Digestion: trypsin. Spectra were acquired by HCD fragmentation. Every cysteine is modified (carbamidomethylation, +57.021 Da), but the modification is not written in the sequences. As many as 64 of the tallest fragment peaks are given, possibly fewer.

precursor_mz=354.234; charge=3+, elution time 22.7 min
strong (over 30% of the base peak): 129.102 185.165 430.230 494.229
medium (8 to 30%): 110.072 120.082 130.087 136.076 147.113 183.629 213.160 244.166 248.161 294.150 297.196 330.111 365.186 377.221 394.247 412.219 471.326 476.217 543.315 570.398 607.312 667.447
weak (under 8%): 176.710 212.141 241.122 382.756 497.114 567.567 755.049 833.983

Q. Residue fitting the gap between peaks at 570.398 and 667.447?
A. The gap equals 97.049 and corresponds to proline (P), which has a residue mass of 97.053.

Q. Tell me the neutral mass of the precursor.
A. 1059.680 Da, i.e. (m/z − 1.00728) × 3.

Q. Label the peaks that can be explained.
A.
129.10,y1-H2O+
130.09,y1-NH3+
147.11,y1+
244.17,y2+
297.20,b3+
377.22,b4-NH3+
382.76,y7++
394.25,b4+
471.33,y4+
570.40,y5+
667.45,y6+

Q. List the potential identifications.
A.
1) KAPPPVVKPK | 99%

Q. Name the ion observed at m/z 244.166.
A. The peak at m/z 244.166 comes from y2+, that is, the last 2 residues (PK), charge 1+.

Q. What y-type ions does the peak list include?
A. y1, y2, y4, y5, y6 and y7.

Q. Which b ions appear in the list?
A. b3 and b4.

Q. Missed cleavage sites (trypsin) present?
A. 1, namely after K1.